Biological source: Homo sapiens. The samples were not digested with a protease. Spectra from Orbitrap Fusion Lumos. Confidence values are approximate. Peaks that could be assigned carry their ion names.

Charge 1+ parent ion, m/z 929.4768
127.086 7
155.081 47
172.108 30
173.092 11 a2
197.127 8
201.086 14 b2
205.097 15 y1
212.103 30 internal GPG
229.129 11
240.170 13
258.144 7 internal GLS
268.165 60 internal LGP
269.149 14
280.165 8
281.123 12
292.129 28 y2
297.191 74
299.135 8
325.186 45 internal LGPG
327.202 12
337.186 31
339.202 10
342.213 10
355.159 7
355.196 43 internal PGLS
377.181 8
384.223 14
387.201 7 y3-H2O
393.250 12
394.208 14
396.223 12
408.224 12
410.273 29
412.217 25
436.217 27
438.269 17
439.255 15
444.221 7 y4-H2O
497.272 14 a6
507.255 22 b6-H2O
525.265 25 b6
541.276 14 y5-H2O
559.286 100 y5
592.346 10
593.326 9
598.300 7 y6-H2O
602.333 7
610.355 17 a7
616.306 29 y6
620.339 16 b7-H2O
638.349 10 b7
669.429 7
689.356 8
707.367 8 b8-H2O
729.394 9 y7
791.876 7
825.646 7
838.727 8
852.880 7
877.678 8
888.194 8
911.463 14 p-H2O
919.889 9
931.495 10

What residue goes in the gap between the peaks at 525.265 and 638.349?
gap=113.084; residue=leucine or isoleucine (L/I); residue mass=113.084

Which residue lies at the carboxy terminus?
Tryptophan, written W.

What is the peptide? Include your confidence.
AELGPGLSW
P(correct): 0.99

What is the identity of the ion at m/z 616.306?
m/z 616.306 is identified as y6, representing the last 6 residues (GPGLSW), charge 1+.

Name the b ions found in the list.
b2, b6 and b7.

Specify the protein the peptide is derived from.
NF-kappa-B inhibitor beta (NFKBIB, Q15653), residues 38 to 46.

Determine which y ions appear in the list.
y1, y2, y5, y6 and y7.